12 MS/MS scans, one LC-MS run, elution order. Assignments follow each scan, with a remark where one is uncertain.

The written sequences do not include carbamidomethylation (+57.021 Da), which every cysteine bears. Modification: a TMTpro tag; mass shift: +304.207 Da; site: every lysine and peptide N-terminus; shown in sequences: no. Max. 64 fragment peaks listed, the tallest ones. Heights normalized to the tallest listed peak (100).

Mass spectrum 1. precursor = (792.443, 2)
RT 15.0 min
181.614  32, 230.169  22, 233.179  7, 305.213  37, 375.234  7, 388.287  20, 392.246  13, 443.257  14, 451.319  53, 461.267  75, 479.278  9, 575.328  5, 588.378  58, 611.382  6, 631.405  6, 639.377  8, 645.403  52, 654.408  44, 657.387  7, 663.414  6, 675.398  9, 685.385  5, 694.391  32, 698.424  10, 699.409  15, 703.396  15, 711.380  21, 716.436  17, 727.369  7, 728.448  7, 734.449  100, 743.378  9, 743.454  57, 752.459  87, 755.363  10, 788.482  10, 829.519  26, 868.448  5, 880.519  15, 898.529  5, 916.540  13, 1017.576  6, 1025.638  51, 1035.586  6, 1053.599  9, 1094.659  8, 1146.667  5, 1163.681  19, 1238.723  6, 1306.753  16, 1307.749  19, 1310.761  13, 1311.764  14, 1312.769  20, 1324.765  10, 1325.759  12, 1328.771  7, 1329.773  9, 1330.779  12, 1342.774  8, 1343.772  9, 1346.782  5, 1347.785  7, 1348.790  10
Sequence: SS(ph)PVLQHK
Confidence in the match: 99%
Calculated mass: 1582.8729 Da; Bond coverage: 6 of 7; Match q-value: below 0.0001; Source protein: Girdin (CCDC88A, Q3V6T2); Neutral mass: 1582.871 Da
Peak identities:
intact tag: 305.21
b1: 392.25
y1: 451.32
b2-H3PO4: 461.27
internal-PVLQH: 575.33
y2: 588.38
b4-H3PO4: 657.39
y3-H2O: 698.42
y3-NH3: 699.41
y3: 716.44
a4: 727.37
precursor-H3PO4(2+): 743.45
b4: 755.36
y4: 829.52
b5: 868.45
b6-H3PO4: 898.53
y6: 1025.64
b7-H3PO4: 1035.59
y7-H3PO4: 1094.66

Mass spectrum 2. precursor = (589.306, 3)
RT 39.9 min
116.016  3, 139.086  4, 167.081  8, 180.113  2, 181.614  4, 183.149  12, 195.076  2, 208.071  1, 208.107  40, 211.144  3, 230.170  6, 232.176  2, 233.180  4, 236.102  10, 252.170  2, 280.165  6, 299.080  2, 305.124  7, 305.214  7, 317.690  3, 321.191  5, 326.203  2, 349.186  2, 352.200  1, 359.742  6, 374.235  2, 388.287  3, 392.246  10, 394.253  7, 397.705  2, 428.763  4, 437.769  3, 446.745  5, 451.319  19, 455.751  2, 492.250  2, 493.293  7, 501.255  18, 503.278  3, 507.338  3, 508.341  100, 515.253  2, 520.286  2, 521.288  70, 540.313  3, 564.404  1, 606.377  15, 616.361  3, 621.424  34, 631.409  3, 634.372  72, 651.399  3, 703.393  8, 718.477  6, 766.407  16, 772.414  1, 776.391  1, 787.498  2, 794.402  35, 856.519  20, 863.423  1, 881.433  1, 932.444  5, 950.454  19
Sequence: SELCSS(ph)PLGK
Confidence in the match: 99%
Calculated mass: 1764.8978 Da; Bond coverage: 9 of 9; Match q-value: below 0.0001; Source protein: Little elongation complex subunit 1 (ICE1, Q9Y2F5); Neutral mass: 1764.896 Da
Peak identities:
internal-PL-CO: 183.15
internal-PL: 211.14
intact tag: 305.21
y4(2+): 359.74
b1: 392.25
y5-H3PO4(2+): 394.25
y6-H3PO4(2+): 437.77
y1: 451.32
a2: 493.29
b2-H2O: 503.28
y2: 508.34
b2: 521.29
a3: 606.38
b3-H2O: 616.36
y3: 621.42
b3: 634.37
y4: 718.48
a4: 766.41
b4-H2O: 776.39
y5-H3PO4: 787.50
b4: 794.40
b5-H2O: 863.42
b5: 881.43
b6-H3PO4: 950.45

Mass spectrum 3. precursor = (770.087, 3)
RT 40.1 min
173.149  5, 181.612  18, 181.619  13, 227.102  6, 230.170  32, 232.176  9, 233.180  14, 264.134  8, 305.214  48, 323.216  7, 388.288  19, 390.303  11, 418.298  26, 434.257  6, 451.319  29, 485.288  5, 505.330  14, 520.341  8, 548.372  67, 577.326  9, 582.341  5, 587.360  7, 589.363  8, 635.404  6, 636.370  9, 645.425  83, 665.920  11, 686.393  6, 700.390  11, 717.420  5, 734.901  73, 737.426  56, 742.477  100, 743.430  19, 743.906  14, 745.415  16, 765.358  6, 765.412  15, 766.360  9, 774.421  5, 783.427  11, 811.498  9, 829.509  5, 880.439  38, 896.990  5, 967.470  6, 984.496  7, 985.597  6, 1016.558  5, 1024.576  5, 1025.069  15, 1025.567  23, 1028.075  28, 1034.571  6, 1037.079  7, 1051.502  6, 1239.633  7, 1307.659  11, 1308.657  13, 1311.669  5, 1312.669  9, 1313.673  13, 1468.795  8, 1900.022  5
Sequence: LSMEDSKS(ph)PPPK
Confidence in the match: 99%
Calculated mass: 2307.2367 Da; Bond coverage: 11 of 11; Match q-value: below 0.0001; Source protein: Regulation of nuclear pre-mRNA domain-containing protein 1B (RPRD1B, Q9NQG5); Neutral mass: 2307.239 Da
Peak identities:
intact tag: 305.21
y3(2+): 323.22
a1: 390.30
b1: 418.30
y1: 451.32
b2: 505.33
internal-SK: 520.34
y2: 548.37
b3: 636.37
y3: 645.43
y7-H3PO4(2+): 665.92
b7(2+): 700.39
b8-H3PO4(2+): 734.90
precursor-H3PO4(3+): 737.43
y4: 742.48
b4: 765.41
b9-H3PO4(2+): 783.43
y5-H3PO4: 811.50
b5: 880.44
y11-H3PO4(2+): 896.99
b6: 967.47
b8-H3PO4: 1468.80

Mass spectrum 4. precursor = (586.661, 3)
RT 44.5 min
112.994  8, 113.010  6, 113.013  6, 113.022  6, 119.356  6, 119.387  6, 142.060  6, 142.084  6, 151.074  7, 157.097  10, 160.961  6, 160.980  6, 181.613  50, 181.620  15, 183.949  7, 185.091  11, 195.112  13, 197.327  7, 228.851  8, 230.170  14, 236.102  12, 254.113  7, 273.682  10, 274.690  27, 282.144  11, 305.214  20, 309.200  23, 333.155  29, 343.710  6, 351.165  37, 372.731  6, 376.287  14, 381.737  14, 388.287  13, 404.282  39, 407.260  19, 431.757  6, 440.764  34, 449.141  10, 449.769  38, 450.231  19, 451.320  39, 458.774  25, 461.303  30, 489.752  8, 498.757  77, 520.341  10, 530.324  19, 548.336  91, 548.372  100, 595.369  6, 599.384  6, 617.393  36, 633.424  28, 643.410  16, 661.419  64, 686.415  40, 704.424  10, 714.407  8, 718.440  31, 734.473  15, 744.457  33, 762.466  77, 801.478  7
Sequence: VGSLTPPSS(ph)PK
Confidence in the match: 98%
Calculated mass: 1756.9621 Da; Bond coverage: 8 of 10; Source protein: AP2-associated protein kinase 1 (AAK1, Q2M2I8); Neutral mass: 1756.961 Da
Peak identities:
internal-PS-CO: 157.10
internal-PS: 185.09
internal-PP: 195.11
y2(2+): 274.69
internal-PPS: 282.14
intact tag: 305.21
y3-H3PO4(2+): 309.20
a1: 376.29
b1: 404.28
internal-PPSS(ph): 449.14
y6-H3PO4(2+): 449.77
y5(2+): 450.23
y1: 451.32
b2: 461.30
y6-H2O(2+): 489.75
y6(2+): 498.76
a3: 520.34
b3-H2O: 530.32
b3: 548.34
y2: 548.37
y3-H3PO4: 617.39
a4: 633.42
b4-H2O: 643.41
b4: 661.42
y4-H3PO4: 704.42
a5: 734.47
b5-H2O: 744.46
b5: 762.47
y5-H3PO4: 801.48

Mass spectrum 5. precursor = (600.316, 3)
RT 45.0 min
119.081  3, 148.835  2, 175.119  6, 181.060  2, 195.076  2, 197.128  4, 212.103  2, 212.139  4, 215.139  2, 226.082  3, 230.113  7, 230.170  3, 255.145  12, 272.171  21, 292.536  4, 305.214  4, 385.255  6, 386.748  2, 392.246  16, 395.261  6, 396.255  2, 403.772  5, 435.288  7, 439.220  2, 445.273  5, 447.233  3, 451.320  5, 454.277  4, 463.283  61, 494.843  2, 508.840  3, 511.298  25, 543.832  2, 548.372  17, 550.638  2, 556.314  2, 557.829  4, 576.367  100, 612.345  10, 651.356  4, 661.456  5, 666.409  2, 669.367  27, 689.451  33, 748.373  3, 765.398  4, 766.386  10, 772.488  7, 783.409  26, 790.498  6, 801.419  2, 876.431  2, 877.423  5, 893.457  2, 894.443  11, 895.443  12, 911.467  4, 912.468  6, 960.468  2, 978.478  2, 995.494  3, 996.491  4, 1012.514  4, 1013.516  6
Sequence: SALLTQNGTGS(ph)LPR
Confidence in the match: 98%
Calculated mass: 1797.9311 Da; Bond coverage: 8 of 13; Source protein: Pleckstrin homology-like domain family B member 1 (PHLDB1, Q86UU1); Neutral mass: 1797.926 Da
Peak identities:
y1: 175.12
internal-LT-H2O: 197.13
internal-TQ-H2O: 212.10
internal-LT: 215.14
internal-TQ: 230.11
y2-NH3: 255.15
y2: 272.17
intact tag: 305.21
y3: 385.26
b1: 392.25
a2: 435.29
b2-H2O: 445.27
y4-H3PO4: 454.28
b2: 463.28
y5-H3PO4: 511.30
a3: 548.37
b3: 576.37
y6-H3PO4: 612.35
a4: 661.46
y7-H3PO4: 669.37
b4: 689.45
b5-H2O: 772.49
y8-H3PO4: 783.41
b5: 790.50
y9-H3PO4: 911.47
y10-H3PO4: 1012.51

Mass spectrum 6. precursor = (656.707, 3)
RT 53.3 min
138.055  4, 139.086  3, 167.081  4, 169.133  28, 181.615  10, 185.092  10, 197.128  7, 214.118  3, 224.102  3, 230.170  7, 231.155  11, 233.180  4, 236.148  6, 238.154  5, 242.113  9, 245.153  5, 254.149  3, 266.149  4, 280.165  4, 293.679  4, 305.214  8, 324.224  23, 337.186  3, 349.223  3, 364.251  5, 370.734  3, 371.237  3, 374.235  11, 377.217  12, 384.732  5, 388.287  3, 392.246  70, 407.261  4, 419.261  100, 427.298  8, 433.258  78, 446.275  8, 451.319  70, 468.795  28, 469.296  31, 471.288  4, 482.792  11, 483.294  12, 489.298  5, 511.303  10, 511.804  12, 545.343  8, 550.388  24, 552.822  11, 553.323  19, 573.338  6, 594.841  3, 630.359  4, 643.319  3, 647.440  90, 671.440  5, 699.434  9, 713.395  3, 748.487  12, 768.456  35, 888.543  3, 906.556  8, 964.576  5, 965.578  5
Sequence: SPPLS(ph)PVGTTPVK
Confidence in the match: 99%
Calculated mass: 1967.0990 Da; Bond coverage: 8 of 12; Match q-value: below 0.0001; Source protein: Ashwin (C2orf49, Q9BVC5); Neutral mass: 1967.099 Da
Peak identities:
internal-PVG: 254.15
intact tag: 305.21
y3(2+): 324.22
a1: 364.25
b1: 392.25
y1: 451.32
b2-H2O: 471.29
b2: 489.30
y2: 550.39
y3: 647.44
a4: 671.44
b4: 699.43
y4: 748.49
b5-H3PO4: 768.46
y6-H2O: 888.54
y6: 906.56
b7-H3PO4: 964.58
b7-H3PO4+i: 965.58

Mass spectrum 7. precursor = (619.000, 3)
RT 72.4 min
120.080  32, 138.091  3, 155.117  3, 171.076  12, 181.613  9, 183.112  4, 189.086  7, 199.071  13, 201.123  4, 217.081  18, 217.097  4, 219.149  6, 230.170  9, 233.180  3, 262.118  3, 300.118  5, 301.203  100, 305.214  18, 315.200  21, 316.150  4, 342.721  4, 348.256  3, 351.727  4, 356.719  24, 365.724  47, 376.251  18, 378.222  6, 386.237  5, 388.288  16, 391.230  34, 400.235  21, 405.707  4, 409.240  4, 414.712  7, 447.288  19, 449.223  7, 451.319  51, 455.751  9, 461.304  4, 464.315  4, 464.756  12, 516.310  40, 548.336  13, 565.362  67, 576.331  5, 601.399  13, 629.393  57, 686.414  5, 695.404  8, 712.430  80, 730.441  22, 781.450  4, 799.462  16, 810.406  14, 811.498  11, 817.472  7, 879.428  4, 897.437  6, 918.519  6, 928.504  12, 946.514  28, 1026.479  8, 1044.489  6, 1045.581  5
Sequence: AAS(ph)ITSEVFNK
Confidence in the match: 99%
Calculated mass: 1853.9785 Da; Bond coverage: 6 of 10; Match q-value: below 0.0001; Source protein: FACT complex subunit SPT16 (SUPT16H, Q9Y5B9); Neutral mass: 1853.978 Da
Peak identities:
Imm-F: 120.08
internal-TS-H2O: 171.08
internal-TS: 189.09
internal-SE-H2O: 199.07
internal-SE: 217.08
internal-FN: 262.12
intact tag: 305.21
internal-SEV: 316.15
a1: 348.26
y3(2+): 356.72
b1: 376.25
b2: 447.29
y1: 451.32
b3-H3PO4: 516.31
y2-NH3: 548.34
y2: 565.36
b4-H3PO4: 629.39
y3-NH3: 695.40
y3: 712.43
b5-H3PO4: 730.44
b5-H2O: 810.41
y4: 811.50
b6-H3PO4: 817.47
b6-H2O: 897.44
b7-H3PO4: 946.51
b7-H2O: 1026.48
b7: 1044.49
b8-H3PO4: 1045.58

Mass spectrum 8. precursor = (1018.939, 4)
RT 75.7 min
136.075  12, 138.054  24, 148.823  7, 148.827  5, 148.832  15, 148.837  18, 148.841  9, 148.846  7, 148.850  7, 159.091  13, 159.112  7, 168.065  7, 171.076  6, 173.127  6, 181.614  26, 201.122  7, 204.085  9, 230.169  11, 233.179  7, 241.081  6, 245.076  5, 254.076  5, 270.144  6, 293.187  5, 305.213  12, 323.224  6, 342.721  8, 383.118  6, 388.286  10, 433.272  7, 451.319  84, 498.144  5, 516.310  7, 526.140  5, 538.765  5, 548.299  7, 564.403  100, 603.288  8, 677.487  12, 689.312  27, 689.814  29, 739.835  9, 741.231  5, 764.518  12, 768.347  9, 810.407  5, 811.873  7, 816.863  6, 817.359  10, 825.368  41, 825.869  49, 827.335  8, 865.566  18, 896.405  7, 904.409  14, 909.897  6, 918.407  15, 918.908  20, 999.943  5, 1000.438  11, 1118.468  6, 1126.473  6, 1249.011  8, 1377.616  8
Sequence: QDRENEEGDTGNWYSSDEDEGGS(ph)S(ph)VTSILK
Confidence in the match: 25%
Runners-up: QDRENEEGDTGNWYS(ph)S(ph)DEDEGGSSVTSILK (15%); QDRENEEGDTGNWYSS(ph)DEDEGGSS(ph)VTSILK (15%); QDRENEEGDTGNWYSS(ph)DEDEGGS(ph)SVTSILK (15%); anything else (30%)
The fragments leave the site open.
Neutral mass: 4071.727 Da
Peak identities (best match):
Imm-Y: 136.08
Imm-W: 159.09
internal-VT-CO: 173.13
internal-VT: 201.12
internal-DE: 245.08
intact tag: 305.21
b1: 433.27
y1: 451.32
b6(2+): 538.77
b2: 548.30
y2: 564.40
b7(2+): 603.29
y3: 677.49
b9(2+): 689.31
b9(2+)+i: 689.81
b10(2+): 739.84
y4: 764.52
b11(2+): 768.35
b12(2+): 825.37
b12(2+)+i: 825.87
y5: 865.57
b13-NH3(2+): 909.90
b13(2+): 918.41
b13(2+)+i: 918.91
b14(2+): 999.94
b14(2+)+i: 1000.44
b9: 1377.62

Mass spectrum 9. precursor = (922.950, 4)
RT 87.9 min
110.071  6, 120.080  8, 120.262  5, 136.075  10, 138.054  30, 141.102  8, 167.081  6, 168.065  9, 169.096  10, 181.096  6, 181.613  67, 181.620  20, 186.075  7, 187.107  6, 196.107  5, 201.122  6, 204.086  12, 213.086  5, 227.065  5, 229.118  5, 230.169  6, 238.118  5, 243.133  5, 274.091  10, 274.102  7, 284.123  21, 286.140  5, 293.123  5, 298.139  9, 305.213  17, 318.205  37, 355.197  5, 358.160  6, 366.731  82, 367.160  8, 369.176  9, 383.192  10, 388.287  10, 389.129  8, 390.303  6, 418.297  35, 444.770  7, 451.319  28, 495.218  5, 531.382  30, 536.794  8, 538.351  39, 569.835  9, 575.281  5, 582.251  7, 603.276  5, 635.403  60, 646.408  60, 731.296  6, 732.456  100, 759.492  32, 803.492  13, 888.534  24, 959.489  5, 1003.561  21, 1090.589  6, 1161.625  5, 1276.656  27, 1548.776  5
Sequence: LIDLEDSADVGDQPGEVGYSGS(ph)PAEAPPSK
Confidence in the match: 65%
Runners-up: LIDLEDSADVGDQPGEVGYS(ph)GSPAEAPPSK (15%); LIDLEDSADVGDQPGEVGY(ph)SGSPAEAPPSK (5%)
The fragments leave the site open.
Source protein: RalBP1-associated Eps domain-containing protein 1 (REPS1, Q96D71); Neutral mass: 3687.771 Da
Peak identities (best match):
Imm-Y: 136.08
internal-PA-CO: 141.10
internal-PA: 169.10
internal-ID-CO: 201.12
internal-ID: 229.12
internal-LE: 243.13
internal-DSA: 274.10
internal-PGE: 284.12
internal-ADV: 286.14
internal-PAE: 298.14
intact tag: 305.21
y3(2+): 318.21
internal-DLE: 358.16
y4(2+): 366.73
internal-PAEA: 369.18
internal-PGEV: 383.19
internal-DSAD: 389.13
a1: 390.30
b1: 418.30
y1: 451.32
b2: 531.38
y2: 538.35
internal-PGEVGY: 603.28
y3: 635.40
b3: 646.41
y4: 732.46
b4: 759.49
y5: 803.49
b5: 888.53
b6: 1003.56
b7: 1090.59
b8: 1161.63
b9: 1276.66

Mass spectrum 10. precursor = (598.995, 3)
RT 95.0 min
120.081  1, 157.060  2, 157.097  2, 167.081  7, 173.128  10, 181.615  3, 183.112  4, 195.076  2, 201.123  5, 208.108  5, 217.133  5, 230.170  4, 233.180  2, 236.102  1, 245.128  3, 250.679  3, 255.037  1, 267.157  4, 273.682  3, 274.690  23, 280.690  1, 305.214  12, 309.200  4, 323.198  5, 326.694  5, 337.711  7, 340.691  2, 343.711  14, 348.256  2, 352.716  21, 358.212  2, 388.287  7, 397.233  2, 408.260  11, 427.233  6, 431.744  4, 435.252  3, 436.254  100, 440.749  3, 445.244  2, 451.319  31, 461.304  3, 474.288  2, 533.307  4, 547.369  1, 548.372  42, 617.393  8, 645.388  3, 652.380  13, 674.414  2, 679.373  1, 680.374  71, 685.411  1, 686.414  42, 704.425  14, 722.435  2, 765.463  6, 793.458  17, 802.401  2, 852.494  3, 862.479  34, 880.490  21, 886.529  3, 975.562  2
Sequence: MPFLSISS(ph)PK
Confidence in the match: 98%
Calculated mass: 1793.9648 Da; Bond coverage: 8 of 9; Source protein: Neuroblast differentiation-associated protein AHNAK (AHNAK, Q09666); Neutral mass: 1793.963 Da
Peak identities:
Imm-F: 120.08
internal-LS-CO: 173.13
internal-LS-H2O: 183.11
internal-LS: 201.12
internal-PF-CO: 217.13
internal-PF: 245.13
internal-SS(ph): 255.04
y2(2+): 274.69
intact tag: 305.21
y3-H3PO4(2+): 309.20
y4-H3PO4(2+): 352.72
internal-PFL: 358.21
a1: 408.26
b1: 436.25
internal-PFLS: 445.24
y1: 451.32
b2: 533.31
y2: 548.37
y3-H3PO4: 617.39
a3: 652.38
b3: 680.37
y4-H3PO4: 704.43
a4: 765.46
b4: 793.46
y4: 802.40
a5: 852.49
b5-H2O: 862.48
b5: 880.49
b6-H2O: 975.56

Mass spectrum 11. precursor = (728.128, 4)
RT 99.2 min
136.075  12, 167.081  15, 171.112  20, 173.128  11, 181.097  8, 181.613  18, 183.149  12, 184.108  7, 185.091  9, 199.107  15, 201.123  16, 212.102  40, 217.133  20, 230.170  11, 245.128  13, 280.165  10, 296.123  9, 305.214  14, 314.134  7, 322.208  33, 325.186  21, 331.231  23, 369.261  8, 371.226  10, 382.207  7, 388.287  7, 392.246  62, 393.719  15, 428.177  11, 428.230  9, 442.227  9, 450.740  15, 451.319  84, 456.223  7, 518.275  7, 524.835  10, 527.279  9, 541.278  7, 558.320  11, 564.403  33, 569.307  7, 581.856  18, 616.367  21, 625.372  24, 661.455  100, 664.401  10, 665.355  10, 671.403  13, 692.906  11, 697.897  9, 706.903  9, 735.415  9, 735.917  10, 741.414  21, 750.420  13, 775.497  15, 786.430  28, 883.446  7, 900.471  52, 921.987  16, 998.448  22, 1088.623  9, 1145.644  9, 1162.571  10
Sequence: SPS(ph)LDNPTPFPNLGPSENPLK
Confidence in the match: 95%
Calculated mass: 2908.4869 Da; Bond coverage: 9 of 20; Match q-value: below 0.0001; Source protein: Interferon regulatory factor 3 (IRF3, Q14653); Neutral mass: 2908.483 Da
Peak identities:
internal-PS-H2O: 167.08
internal-LG: 171.11
internal-PT-H2O: 181.10
internal-NP-CO: 184.11
internal-PS: 185.09
internal-PT: 199.11
internal-NP: 212.10
internal-PF-CO: 217.13
internal-PF: 245.13
internal-PSE-H2O: 296.12
intact tag: 305.21
internal-PSE: 314.13
internal-PNL: 325.19
y3(2+): 331.23
internal-PNLG: 382.21
b1: 392.25
internal-DNPT: 428.18
y1: 451.32
internal-PFPN: 456.22
b3-H3PO4: 558.32
y2: 564.40
internal-PFPNL: 569.31
y3: 661.46
b4-H3PO4: 671.40
y11(2+): 735.42
y11(2+)+i: 735.92
y4: 775.50
b5-H3PO4: 786.43
b6-H3PO4: 900.47
b6: 998.45
y7: 1088.62
y8: 1145.64

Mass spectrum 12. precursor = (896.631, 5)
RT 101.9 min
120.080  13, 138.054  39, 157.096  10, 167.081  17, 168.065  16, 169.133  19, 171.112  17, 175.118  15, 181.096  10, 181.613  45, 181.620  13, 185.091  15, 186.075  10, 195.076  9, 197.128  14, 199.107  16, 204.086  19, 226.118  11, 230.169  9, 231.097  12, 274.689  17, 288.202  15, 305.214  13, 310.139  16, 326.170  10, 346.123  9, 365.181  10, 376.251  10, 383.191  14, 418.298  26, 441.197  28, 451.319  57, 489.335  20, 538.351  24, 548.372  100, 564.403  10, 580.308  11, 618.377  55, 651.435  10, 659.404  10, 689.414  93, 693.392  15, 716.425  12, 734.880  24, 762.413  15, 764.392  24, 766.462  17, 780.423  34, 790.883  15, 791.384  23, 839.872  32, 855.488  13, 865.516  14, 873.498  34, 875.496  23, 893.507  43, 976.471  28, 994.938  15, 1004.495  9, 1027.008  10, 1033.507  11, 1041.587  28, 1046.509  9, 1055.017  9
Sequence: LAEAPSPAPTPS(ph)PTPVEDLGPQTSTSPGRLS(ph)PDFAEELR
Confidence in the match: 25%
Runners-up: LAEAPSPAPT(ph)PSPTPVEDLGPQTSTSPGRLS(ph)PDFAEELR (20%); LAEAPSPAPTPSPTPVEDLGPQTSTS(ph)PGRLS(ph)PDFAEELR (15%); LAEAPSPAPTPSPT(ph)PVEDLGPQTSTSPGRLS(ph)PDFAEELR (10%); anything else (30%)
The fragments leave the site open.
Neutral mass: 4478.119 Da
Peak identities (best match):
Imm-F: 120.08
y1: 175.12
y2: 288.20
intact tag: 305.21
internal-PVE: 326.17
internal-DLGP: 383.19
b1: 418.30
internal-PVED: 441.20
b2: 489.34
b3: 618.38
b4: 689.41
y13-H3PO4(2+): 734.88
y6: 764.39
b6-H2O: 855.49
b6: 873.50
y8: 976.47
b8: 1041.59

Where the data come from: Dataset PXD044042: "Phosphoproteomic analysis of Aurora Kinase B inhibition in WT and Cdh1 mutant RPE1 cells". The specimen is from Homo sapiens. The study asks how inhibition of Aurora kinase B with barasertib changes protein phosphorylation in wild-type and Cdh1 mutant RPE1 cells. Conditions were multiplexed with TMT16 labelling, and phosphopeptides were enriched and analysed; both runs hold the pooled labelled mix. Experimental condition: strain: RPE1; material: cells; tmt mix: wild type and Cdh1 mutant, barasertib and untreated. Proteolysis was carried out with trypsin. How were the spectra acquired? On Orbitrap Eclipse, using HCD.